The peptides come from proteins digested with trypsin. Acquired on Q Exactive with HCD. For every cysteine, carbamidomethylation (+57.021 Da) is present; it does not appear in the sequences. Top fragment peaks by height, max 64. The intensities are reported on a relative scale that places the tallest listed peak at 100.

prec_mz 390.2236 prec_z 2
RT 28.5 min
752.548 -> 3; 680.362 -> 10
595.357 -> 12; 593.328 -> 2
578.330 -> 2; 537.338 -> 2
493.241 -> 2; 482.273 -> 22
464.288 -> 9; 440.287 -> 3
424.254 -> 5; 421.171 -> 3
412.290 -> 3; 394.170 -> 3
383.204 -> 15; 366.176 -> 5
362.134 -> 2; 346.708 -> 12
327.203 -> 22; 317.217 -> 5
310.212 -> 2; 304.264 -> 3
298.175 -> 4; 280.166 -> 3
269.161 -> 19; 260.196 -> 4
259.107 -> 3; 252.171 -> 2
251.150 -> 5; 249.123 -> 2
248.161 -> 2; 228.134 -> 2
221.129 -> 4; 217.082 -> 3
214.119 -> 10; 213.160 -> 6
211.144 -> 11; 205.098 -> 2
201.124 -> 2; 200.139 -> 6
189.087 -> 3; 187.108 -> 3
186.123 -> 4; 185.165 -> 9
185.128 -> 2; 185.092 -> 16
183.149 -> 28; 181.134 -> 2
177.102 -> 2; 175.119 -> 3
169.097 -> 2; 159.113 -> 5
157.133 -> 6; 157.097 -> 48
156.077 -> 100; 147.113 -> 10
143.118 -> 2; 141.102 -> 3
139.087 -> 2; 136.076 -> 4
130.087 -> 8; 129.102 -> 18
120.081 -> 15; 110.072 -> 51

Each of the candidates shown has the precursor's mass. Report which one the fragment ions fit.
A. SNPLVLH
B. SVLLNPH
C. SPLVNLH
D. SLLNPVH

C, that is, SPLVNLH. Totals of matched b and y ions: 3 for A, 3 for B, 8 for C and 3 for D.

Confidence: near certain, 99%
Fragment annotation: imm(H) (110.072) | y1+ (156.077) | a2+ (157.097) | int PL-CO (183.149) | b2+ (185.092) | int LV-CO (185.165) | int VN-CO (186.123) | int NL-CO (200.139) | int PL (211.144) | int LV (213.160) | int VN (214.119) | int NL (228.134) | y2-H2O+ (251.150) | y2+ (269.161) | b3-H2O+ (280.166) | b3+ (298.175) | int PLV (310.212) | int LVN (327.203) | y6++ (346.708) | y3-NH3+ (366.176) | y3+ (383.204) | int PLVN (424.254) | int LVNL (440.287) | y4+ (482.273) | int PLVNL (537.338) | y5-NH3+ (578.330) | y5+ (595.357)